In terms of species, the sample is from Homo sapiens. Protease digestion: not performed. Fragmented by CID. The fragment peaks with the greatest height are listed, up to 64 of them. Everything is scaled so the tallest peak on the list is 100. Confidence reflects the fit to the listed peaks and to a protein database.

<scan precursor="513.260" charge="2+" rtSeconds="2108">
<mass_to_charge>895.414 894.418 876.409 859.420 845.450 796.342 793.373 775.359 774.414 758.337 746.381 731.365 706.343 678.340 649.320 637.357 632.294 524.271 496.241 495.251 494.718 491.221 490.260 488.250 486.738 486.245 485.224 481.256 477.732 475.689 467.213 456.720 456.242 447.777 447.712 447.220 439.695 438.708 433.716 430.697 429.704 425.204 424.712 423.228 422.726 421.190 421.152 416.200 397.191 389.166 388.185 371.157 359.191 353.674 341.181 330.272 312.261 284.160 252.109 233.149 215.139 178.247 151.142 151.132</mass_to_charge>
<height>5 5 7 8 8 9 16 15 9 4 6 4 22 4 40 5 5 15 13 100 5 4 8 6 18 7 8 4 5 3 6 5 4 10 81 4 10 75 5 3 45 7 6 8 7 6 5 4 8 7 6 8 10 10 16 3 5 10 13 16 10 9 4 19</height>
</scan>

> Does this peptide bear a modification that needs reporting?
None.

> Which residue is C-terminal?
Leucine or isoleucine (L/I)

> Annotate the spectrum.
y2 +TL (233.15), y5 +FGS (524.27), y6 +L (637.36), y7 +H (774.41), y8++ +H (456.24), b2 +NH (252.11), b3 +H (389.17), b5 +LF (649.32), b6 +G (706.34), b6++ (353.67), b7 +S (793.37), b7++ (397.19), b8 +T (894.42), b8++ (447.71), y2-H2O (215.14), y4-H2O (359.19), b3-H2O (371.16), b4-NH3 (485.22), b5-NH3 (632.29), b7-H2O (775.36), b7-H2O++ (388.19), b8-H2O (876.41), b8-H2O++ (438.71), b8 iso1 (895.41)

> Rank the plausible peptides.
- NHHLFGSTL, near certain, 99%

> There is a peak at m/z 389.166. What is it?
For m/z 389.166, the assignment is b3: the first 3 residues (NHH), charge 1+.